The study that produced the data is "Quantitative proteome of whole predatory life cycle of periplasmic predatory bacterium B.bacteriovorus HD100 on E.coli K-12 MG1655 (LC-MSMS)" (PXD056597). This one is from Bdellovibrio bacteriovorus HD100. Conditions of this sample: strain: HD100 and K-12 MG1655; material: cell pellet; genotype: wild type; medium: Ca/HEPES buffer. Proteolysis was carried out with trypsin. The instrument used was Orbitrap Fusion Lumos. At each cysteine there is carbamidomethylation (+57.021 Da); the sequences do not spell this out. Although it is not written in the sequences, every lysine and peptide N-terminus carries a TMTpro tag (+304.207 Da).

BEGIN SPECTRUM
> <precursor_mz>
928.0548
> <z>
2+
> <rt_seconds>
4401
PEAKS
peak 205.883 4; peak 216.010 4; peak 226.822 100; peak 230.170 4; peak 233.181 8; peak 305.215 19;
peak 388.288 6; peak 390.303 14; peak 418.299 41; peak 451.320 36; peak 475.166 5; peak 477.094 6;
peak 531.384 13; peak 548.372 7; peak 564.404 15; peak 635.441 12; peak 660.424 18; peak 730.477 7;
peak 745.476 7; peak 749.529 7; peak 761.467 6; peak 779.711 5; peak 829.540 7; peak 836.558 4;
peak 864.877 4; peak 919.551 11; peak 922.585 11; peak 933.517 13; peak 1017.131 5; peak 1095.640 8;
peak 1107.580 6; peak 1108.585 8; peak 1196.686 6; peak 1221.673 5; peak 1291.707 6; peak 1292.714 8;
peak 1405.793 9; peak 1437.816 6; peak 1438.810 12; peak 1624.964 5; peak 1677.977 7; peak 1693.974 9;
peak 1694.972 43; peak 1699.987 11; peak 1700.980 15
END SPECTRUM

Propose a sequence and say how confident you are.
IIETGDSSLALK
Match confidence: almost certain

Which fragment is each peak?
305.215 = cleaved tag, 390.303 = a1, 418.299 = b1, 451.320 = y1, 531.384 = b2, 564.404 = y2, 635.441 = y3, 660.424 = b3, 761.467 = b4, 919.551 = precursor-NH3++, 922.585 = y6, 933.517 = b6, 1107.580 = b8, 1108.585 = b8 isotope, 1291.707 = b10, 1292.714 = b10 isotope, 1437.816 = y11